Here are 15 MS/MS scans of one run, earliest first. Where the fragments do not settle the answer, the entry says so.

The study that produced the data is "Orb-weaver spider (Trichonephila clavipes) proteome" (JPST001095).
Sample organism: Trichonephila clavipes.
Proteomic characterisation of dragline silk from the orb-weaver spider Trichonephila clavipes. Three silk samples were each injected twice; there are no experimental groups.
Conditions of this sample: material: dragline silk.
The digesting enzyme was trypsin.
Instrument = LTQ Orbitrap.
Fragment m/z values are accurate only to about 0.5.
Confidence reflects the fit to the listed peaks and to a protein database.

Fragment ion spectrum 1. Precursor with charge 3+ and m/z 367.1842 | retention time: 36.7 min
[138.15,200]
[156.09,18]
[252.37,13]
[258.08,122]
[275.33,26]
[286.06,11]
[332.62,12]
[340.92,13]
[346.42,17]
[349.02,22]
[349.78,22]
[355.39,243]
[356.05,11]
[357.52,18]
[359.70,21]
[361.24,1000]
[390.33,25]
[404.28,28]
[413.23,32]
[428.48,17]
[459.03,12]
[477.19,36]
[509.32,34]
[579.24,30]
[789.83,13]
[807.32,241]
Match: EDHTNLDKK (very high, 99%)
Calculated monoisotopic mass: 1098.5306 Da; Bonds covered: 3 of 8; Stretches of unproven order: E1-H3, T4-L6
Interpreted peaks: 361.24 = precursor-H2O^3+, 355.39 = b6^2+, 807.32 = b7-H2O, 138.15 = y2^2+, 258.08 = y2-NH3, 413.23 = b7^2+, 579.24 = b5-H2O, 404.28 = b7-H2O^2+, 275.33 = y2, 390.33 = y3, 359.70 = y6^2+

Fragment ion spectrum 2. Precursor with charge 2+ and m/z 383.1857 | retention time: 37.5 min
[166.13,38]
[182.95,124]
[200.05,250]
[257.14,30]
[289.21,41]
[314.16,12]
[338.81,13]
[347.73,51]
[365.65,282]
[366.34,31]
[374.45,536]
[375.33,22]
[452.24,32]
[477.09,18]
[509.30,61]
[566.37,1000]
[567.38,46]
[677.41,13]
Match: AQGGYGGR (very high, 99%)
Calculated monoisotopic mass: 764.3566 Da; Bonds covered: 5 of 7; Stretches of unproven order: G6-R8
Interpreted peaks: 566.37 = y6, 374.45 = precursor-H2O^2+, 200.05 = b2, 182.95 = b2-NH3, 509.30 = y5, 347.73 = y7^2+, 567.38 = y6 isotope, 289.21 = y3, 452.24 = y4, 257.14 = b3, 314.16 = b4

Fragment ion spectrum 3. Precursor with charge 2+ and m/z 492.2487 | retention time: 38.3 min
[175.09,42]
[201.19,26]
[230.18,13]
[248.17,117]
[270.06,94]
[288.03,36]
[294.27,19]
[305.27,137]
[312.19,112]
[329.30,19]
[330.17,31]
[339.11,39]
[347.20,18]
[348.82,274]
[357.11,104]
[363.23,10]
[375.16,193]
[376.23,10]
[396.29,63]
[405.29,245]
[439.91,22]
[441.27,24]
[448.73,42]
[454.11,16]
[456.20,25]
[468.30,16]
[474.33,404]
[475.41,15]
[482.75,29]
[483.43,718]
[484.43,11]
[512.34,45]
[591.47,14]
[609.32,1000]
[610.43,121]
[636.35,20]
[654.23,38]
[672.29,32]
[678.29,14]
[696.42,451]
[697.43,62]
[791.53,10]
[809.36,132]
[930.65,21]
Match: SSLSPAEHR (very high, 99%)
Calculated monoisotopic mass: 982.4832 Da; Bonds covered: 6 of 8; Stretches of unproven order: S2-L3, H8-R9
Interpreted peaks: 609.32 = y5, 483.43 = precursor-H2O^2+, 696.42 = y6, 348.82 = y6^2+, 405.29 = y7^2+ or b8^2+, 375.16 = b4, 305.27 = y5^2+, 809.36 = y7 or b8, 610.43 = y5 isotope, 312.19 = y2, 357.11 = b4-H2O, 270.06 = b3-H2O, 697.43 = y6 isotope, 512.34 = y4, 448.73 = y8^2+, 654.23 = b7-H2O, 288.03 = b3, 672.29 = b7, 441.27 = y3, 439.91 = y8-H2O^2+, 678.29 = y6-H2O, 376.23 = b4 isotope

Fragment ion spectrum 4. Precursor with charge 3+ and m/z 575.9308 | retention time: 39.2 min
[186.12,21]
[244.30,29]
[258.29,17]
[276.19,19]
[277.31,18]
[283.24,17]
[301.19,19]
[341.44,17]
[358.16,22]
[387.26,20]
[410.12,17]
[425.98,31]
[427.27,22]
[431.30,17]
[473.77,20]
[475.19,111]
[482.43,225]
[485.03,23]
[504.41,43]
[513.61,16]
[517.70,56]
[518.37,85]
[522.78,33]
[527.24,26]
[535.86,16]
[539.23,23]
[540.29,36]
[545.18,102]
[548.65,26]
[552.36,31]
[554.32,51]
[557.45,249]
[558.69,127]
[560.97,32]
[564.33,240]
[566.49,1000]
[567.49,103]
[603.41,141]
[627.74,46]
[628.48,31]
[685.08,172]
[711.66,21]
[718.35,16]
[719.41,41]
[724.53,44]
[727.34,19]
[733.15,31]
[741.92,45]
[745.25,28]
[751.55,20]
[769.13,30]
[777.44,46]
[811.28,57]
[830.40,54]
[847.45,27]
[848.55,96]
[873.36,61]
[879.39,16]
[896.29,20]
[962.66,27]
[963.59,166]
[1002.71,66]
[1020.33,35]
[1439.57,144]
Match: DGNANDGNDKGNPNVPK (high, 90%)
Calculated monoisotopic mass: 1724.7714 Da; Bonds covered: 8 of 16; Stretches of unproven order: D1-G2, D6-N8, K10-N12, P13-V15, P16-K17
Interpreted peaks: 685.08 = y13^2+, 1439.57 = y14, 873.36 = b9, 554.32 = y5, 627.74 = y12^2+, 777.44 = y15^2+, 741.92 = b15^2+, 244.30 = y2, 485.03 = y9^2+, 358.16 = b4, 427.27 = y8^2+

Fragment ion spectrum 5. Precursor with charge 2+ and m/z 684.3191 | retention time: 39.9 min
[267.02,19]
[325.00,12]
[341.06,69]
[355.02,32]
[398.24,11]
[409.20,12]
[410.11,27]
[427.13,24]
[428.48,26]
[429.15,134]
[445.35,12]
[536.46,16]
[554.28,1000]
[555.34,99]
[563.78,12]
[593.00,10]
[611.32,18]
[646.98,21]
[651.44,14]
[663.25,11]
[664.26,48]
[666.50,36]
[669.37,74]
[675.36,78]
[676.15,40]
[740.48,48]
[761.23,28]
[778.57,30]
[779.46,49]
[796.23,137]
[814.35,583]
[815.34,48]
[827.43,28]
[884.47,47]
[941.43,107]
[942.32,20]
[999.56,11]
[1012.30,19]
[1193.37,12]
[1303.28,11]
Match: GPSNAGGSADPPGGAR (very high, 99%)
Calculated monoisotopic mass: 1366.6226 Da; Bonds covered: 6 of 15; Stretches of unproven order: G1-A5, P11-R16
Interpreted peaks: 554.28 = y6, 814.35 = b10, 796.23 = b10-H2O, 941.43 = y11, 555.34 = y6 isotope, 675.36 = precursor-H2O^2+, 669.37 = y7, 740.48 = y8, 815.34 = b10 isotope, 884.47 = y10, 827.43 = y9, 410.11 = b5-NH3, 427.13 = b5, 646.98 = y15-H2O^2+, 942.32 = y11 isotope, 409.20 = b5-H2O

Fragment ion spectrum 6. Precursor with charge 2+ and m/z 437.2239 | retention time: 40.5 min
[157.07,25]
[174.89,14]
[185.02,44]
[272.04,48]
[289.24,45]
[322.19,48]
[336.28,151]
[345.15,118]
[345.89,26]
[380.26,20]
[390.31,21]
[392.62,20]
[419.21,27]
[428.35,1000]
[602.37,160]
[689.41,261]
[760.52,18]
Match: LASPDSGAR (moderate, 80%)
Interpreted peaks: 428.35 = precursor-H2O^2+, 689.41 = y7, 602.37 = y6, 336.28 = y7-H2O^2+, 345.15 = y7^2+, 272.04 = b3, 185.02 = b2, 390.31 = y4

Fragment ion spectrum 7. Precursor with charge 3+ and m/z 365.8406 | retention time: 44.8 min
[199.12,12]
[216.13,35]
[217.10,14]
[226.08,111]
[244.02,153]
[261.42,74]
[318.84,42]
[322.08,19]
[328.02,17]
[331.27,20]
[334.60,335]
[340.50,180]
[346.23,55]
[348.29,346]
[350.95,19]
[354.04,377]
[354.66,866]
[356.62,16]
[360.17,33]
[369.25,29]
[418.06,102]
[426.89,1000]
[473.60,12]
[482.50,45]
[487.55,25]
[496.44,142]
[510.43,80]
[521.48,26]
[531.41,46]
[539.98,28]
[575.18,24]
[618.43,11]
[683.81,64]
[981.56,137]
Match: NEDTDFAKR (very high, 99%)
Calculated monoisotopic mass: 1094.4993 Da; Bonds covered: 5 of 8; Stretches of unproven order: F6-R9
Interpreted peaks: 426.89 = y7^2+, 244.02 = b2, 981.56 = y8, 226.08 = b2-H2O, 418.06 = y7-H2O^2+ or y7-NH3^2+, 261.42 = y4^2+, 482.50 = y8-H2O^2+, 318.84 = y5^2+, 216.13 = a2, 369.25 = y6^2+, 521.48 = y4, 575.18 = b5, 331.27 = a3

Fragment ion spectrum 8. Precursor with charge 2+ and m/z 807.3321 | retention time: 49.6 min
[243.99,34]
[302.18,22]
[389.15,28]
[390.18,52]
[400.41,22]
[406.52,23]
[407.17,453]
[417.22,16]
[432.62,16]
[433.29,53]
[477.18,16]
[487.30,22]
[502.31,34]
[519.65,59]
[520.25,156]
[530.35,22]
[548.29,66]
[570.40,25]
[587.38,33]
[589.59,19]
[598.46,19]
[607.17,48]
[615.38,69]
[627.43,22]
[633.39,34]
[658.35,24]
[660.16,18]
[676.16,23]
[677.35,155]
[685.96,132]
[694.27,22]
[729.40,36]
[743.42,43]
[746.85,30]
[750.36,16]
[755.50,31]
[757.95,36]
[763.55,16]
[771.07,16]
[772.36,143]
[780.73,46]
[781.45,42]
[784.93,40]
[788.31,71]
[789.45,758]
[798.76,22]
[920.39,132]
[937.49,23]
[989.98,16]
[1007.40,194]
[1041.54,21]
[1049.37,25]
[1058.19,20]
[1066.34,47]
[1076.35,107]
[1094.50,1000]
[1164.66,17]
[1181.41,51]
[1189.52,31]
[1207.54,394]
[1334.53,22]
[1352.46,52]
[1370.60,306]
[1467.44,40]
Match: NEYISSNEEDGNDK (very high, 99%)
Calculated monoisotopic mass: 1612.6489 Da; Bonds covered: 10 of 13; Stretches of unproven order: N1-E2, N7-E8, G11-N12
Interpreted peaks: 1094.50 = y10, 407.17 = b3, 1207.54 = y11, 1370.60 = y12, 1007.40 = y9, 520.25 = b4, 677.35 = y6 or b6-NH3, 685.96 = y12^2+, 920.39 = y8, 1076.35 = y10-H2O, 788.31 = y7-H2O, 548.29 = y5, 433.29 = y4, 390.18 = b3-NH3, 1352.46 = b12, 1181.41 = b10, 607.17 = b5, 1066.34 = b9, 1467.44 = b13, 502.31 = b4-H2O, 1189.52 = y11-H2O, 389.15 = b3-H2O, 1049.37 = b9-NH3, 937.49 = b8, 694.27 = b6, 1334.53 = b12-H2O

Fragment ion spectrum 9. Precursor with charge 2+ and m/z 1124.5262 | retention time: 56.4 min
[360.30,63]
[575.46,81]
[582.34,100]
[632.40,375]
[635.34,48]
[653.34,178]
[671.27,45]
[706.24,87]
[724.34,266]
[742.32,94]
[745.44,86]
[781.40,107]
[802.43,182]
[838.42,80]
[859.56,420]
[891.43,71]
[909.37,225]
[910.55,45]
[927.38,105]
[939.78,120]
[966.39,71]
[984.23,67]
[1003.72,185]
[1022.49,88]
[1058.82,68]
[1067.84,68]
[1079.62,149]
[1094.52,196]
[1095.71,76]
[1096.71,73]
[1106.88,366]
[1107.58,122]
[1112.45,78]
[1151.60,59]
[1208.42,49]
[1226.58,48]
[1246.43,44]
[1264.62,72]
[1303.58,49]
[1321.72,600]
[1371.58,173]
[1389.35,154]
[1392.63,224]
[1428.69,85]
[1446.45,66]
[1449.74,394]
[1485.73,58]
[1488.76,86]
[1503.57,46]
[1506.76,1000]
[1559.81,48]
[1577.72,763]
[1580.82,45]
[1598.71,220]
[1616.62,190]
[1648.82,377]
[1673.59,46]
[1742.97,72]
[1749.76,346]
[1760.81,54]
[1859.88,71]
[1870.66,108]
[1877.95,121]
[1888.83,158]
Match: GGQGAGATAAGGAGQGGYGGLGSQGAGR (very high, 99%)
Calculated monoisotopic mass: 2247.0377 Da; Bonds covered: 21 of 27; Stretches of unproven order: G4-A5, G6-A7, G25-R28
Interpreted peaks: 1506.76 = y18, 1577.72 = y19, 1321.72 = y15, 859.56 = y10, 1449.74 = y17, 1648.82 = y20, 632.40 = y7, 1749.76 = y21, 724.34 = b10-H2O, 909.37 = b13-H2O, 1392.63 = y16, 1598.71 = b21-H2O, 1094.52 = b15-H2O, 1616.62 = b21, 1003.72 = y25^2+, 802.43 = y9, 653.34 = b9-H2O, 1371.58 = b18-H2O, 1888.83 = b24, 1079.62 = y12, 1877.95 = y23, 939.78 = y23^2+, 781.40 = b11-H2O, 927.38 = b13, 582.34 = b8-H2O, 742.32 = b10, 1022.49 = y11, 1488.76 = y18-H2O, 745.44 = y8, 1428.69 = b19-H2O, 575.46 = y6, 838.42 = b12-H2O, 1112.45 = b15, 1095.71 = b15-H2O isotope, 1742.97 = b23-H2O, 1264.62 = y14, 966.39 = b14-H2O, 1859.88 = y23-H2O, 1067.84 = y26^2+, 1446.45 = b19, 360.30 = y4, 1151.60 = b16-H2O, 1485.73 = b20-H2O, 1760.81 = b23, 1208.42 = b17-H2O, 1303.58 = y15-H2O, 1559.81 = y19-H2O, 1226.58 = b17, 1503.57 = b20, 1673.59 = b22, 671.27 = b9

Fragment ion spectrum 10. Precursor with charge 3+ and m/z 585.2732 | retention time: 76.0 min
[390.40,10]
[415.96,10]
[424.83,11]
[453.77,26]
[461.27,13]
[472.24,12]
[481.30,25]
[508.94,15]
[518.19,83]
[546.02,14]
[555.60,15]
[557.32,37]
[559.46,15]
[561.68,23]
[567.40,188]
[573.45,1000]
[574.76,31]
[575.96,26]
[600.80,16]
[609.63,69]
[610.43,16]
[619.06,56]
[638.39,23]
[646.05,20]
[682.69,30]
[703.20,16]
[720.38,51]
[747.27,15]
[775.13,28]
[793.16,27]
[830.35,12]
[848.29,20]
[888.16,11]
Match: EAMNEAFLQTTGAENK (very high, 99%)
Calculated monoisotopic mass: 1752.7989 Da; Bonds covered: 6 of 15; Stretches of unproven order: E1-A6, G12-A13, E14-K16
Interpreted peaks: 518.19 = y5, 609.63 = b11-H2O^2+, 720.38 = y7, 682.69 = b13^2+, 775.13 = b7-H2O, 793.16 = b7, 453.77 = b8^2+, 481.30 = y9^2+, 646.05 = b6

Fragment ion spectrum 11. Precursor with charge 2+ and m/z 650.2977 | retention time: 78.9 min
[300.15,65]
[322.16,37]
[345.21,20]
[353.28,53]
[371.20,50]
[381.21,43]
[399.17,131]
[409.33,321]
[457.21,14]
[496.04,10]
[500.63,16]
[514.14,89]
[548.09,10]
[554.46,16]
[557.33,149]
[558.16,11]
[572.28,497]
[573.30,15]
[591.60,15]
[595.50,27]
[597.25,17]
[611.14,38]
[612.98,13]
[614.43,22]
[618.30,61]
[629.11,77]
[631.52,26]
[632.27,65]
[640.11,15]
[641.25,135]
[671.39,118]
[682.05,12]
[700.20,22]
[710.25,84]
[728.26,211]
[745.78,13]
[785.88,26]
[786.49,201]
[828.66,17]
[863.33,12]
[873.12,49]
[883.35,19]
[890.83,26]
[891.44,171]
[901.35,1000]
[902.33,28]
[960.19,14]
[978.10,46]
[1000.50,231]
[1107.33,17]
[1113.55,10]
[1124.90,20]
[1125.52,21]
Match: ADLVDDVYSM[Oxidation]R (very high, 99%)
Calculated monoisotopic mass: 1298.5813 Da; Bonds covered: 9 of 10; Stretches of unproven order: A1-D2
Interpreted peaks: 901.35 = y7, 572.28 = y4, 409.33 = y3, 1000.50 = y8, 728.26 = b7, 786.49 = y6, 891.44 = b8, 557.33 = y9^2+, 641.25 = precursor-H2O^2+, 399.17 = b4, 671.39 = y5, 514.14 = b5, 710.25 = b7-H2O, 629.11 = b6, 300.15 = b3, 371.20 = a4, 381.21 = b4-H2O, 611.14 = b6-H2O, 322.16 = y2, 902.33 = y7 isotope, 1125.52 = b10, 573.30 = y4 isotope

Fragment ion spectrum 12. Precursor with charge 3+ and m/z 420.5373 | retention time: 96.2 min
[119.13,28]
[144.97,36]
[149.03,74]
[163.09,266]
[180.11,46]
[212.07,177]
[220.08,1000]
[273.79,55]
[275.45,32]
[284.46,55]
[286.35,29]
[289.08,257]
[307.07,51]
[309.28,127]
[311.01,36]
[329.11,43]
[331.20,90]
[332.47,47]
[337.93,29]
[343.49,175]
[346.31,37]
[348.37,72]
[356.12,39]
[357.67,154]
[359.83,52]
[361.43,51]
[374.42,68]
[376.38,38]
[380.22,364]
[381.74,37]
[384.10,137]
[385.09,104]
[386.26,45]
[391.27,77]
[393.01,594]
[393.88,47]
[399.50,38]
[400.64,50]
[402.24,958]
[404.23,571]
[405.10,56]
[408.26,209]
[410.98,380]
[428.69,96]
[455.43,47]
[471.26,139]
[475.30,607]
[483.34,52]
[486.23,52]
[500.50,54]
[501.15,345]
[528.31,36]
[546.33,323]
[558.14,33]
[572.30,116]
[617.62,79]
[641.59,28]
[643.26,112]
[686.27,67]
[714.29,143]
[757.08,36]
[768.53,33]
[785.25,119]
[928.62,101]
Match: GSDAAVAAAAADGGR (very high, 99%)
Calculated monoisotopic mass: 1258.5902 Da; Bonds covered: 10 of 14; Stretches of unproven order: G1-S2, D3-A4, G13-R15
Interpreted peaks: 402.24 = b5, 475.30 = y5, 393.01 = b10^2+, 404.23 = y4, 380.22 = y9^2+, 501.15 = b6 or y12^2+, 546.33 = y6, 289.08 = y3, 357.67 = b9^2+, 714.29 = b9, 384.10 = b5-H2O or b10-H2O^2+, 309.28 = y7^2+, 785.25 = b10, 572.30 = b7, 643.26 = b8, 428.69 = b11^2+, 331.20 = b4, 405.10 = y4 isotope, 486.23 = b12^2+, 528.31 = y6-H2O, 144.97 = b2

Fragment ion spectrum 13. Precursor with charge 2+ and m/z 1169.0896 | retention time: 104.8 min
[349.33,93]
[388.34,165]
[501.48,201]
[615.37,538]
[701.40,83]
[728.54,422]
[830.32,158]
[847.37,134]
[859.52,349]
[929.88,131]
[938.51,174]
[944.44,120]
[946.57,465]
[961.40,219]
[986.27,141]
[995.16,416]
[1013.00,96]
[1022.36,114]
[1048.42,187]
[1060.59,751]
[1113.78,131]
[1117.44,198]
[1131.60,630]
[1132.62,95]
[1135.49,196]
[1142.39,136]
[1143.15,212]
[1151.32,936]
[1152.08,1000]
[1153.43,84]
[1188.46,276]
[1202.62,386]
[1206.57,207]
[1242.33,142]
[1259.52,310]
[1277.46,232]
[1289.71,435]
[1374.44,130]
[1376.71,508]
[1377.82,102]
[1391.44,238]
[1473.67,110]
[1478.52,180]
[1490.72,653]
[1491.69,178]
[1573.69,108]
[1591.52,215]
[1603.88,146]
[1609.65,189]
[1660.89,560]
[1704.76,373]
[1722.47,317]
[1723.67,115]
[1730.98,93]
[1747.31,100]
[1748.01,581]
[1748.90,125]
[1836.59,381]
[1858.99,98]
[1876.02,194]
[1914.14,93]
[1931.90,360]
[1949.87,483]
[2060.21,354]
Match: NYALQSGLNSSAANSMLNLVNR (very high, 99%)
Calculated monoisotopic mass: 2336.1543 Da; Bonds covered: 18 of 21; Stretches of unproven order: N1-Y2, V20-R22
Interpreted peaks: 1060.59 = y9, 1490.72 = y14, 1131.60 = y10, 1748.01 = y17, 1660.89 = y16, 615.37 = y5, 1376.71 = y13, 1949.87 = b19, 946.57 = y8, 1289.71 = y12, 728.54 = y6, 995.16 = y19^2+, 1202.62 = y11, 1704.76 = b17-H2O, 1931.90 = b19-H2O, 2060.21 = y20, 859.52 = y7, 1259.52 = b13-H2O, 961.40 = b9, 1206.57 = b12, 501.48 = y4, 1117.44 = b11-H2O, 1135.49 = b11, 1876.02 = y18, 1609.65 = b16, 1048.42 = b10, 1491.69 = y14 isotope, 938.51 = y18^2+, 388.34 = y3, 830.32 = b8-NH3, 1603.88 = y15, 847.37 = b8, 1748.90 = y17 isotope, 944.44 = b9-NH3, 1473.67 = y14-NH3, 1377.82 = y13 isotope, 1858.99 = y18-NH3, 1132.62 = y10 isotope, 349.33 = b3

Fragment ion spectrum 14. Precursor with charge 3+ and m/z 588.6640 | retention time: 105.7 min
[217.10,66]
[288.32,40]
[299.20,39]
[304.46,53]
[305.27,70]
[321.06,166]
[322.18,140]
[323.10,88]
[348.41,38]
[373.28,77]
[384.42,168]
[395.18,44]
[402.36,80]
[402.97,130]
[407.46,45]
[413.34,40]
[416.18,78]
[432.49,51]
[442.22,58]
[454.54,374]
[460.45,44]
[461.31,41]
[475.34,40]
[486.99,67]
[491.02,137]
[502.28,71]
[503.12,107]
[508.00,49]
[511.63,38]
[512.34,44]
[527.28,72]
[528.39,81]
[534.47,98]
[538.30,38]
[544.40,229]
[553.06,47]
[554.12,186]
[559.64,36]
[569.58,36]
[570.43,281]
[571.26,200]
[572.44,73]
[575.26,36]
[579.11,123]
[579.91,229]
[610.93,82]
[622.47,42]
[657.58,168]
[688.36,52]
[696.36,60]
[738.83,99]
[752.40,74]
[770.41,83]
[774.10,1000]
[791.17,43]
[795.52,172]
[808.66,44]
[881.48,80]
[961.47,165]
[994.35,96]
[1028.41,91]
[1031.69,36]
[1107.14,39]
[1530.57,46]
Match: GGPNADAVAQILLQQLR (high, 90%)
Calculated monoisotopic mass: 1762.9690 Da; Bonds covered: 8 of 16; Stretches of unproven order: G1-D6, A7-Q10
Interpreted peaks: 544.40 = y4, 554.12 = b12^2+, 795.52 = b16^2+, 657.58 = y5, 738.83 = b15^2+, 994.35 = b11, 770.41 = y6, 610.93 = b13^2+, 881.48 = b10, 416.18 = y3, 752.40 = y6-H2O, 527.28 = y4-NH3, 512.34 = b6, 288.32 = y2

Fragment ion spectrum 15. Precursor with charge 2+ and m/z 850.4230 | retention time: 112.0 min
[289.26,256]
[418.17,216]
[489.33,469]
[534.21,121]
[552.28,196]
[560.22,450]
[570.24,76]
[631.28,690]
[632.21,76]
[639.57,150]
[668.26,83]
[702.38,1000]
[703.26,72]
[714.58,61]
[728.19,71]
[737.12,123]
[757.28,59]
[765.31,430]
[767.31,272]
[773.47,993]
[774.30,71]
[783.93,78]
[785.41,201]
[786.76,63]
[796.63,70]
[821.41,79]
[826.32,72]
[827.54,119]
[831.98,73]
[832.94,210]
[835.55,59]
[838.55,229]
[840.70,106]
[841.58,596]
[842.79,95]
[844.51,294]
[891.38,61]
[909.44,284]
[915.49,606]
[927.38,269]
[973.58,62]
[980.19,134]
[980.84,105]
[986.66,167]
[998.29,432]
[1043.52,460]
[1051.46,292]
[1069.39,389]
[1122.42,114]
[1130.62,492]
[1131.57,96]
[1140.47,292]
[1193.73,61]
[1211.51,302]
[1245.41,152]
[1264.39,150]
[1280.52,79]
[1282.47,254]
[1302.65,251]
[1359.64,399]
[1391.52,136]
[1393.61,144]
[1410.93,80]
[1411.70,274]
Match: not identified